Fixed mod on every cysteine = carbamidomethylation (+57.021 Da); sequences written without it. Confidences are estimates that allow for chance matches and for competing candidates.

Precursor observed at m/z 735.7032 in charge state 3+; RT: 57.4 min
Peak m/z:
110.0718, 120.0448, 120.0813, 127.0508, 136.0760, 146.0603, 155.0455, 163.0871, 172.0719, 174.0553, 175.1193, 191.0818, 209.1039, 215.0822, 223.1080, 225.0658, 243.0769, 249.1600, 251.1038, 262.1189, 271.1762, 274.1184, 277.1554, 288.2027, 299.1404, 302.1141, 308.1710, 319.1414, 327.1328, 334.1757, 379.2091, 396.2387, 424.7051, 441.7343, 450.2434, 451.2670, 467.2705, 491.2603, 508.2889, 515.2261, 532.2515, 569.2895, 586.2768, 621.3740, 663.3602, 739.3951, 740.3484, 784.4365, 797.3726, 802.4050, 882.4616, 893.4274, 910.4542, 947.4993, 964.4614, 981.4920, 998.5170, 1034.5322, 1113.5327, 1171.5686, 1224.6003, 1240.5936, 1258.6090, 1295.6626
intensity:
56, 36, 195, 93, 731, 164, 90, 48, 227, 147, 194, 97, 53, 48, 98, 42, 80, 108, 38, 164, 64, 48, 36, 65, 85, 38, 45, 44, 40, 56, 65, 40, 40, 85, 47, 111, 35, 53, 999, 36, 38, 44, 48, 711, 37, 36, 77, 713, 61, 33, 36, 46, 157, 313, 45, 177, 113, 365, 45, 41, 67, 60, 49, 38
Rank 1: GNFNVAHGLAW(kyn)SYYIGYLR [strong, 90%]
Chemical formula: C104H145N27O27 | Monoisotopic mass: 2204.0803 Da | Precursor mass error: +3.4 ppm | Protein: Stimulator of interferon genes protein (STING1, Q86WV6) | Location: 151-169 | Species: Homo sapiens | Precursor neutral mass: 2204.088 Da
Interpreted peaks: 110.0718 (H immonium) | 120.0813 (F immonium) | 136.0760 (Y immonium) | 155.0455 (b2-NH3) | 172.0719 (b2) | 175.1193 (y1) | 209.1039 (int. AH) | 223.1080 (int. SY-CO) | 249.1600 (int. YI-CO) | 251.1038 (int. SY) | 262.1189 (int. NF) | 271.1762 (y2-NH3) | 277.1554 (int. YI) | 288.2027 (y2) | 299.1404 (int. YY-CO) | 302.1141 (b3-NH3) | 308.1710 (int. VAH) | 319.1414 (b3) | 327.1328 (int. YY) | 334.1757 (int. YIG) | 379.2091 (int. AHGL) | 451.2670 (y3) | 491.2603 (y4-NH3) | 508.2889 (y4) | 515.2261 (b5-NH3) | 532.2515 (b5) | 621.3740 (y5) | 740.3484 (b7) | 784.4365 (y6) | 797.3726 (b8) | 882.4616 (a9) | 893.4274 (b9-NH3) | 910.4542 (b9) | 947.4993 (y7) | 964.4614 (b10-NH3) | 981.4920 (b10) | 1034.5322 (y8) | 1171.5686 (b11) | 1224.6003 (y9) | 1240.5936 (b12-H2O) | 1258.6090 (b12)

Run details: The sample was obtained from Homo sapiens. The peptides come from proteins digested with trypsin. Which instrument and fragmentation? Q Exactive and HCD.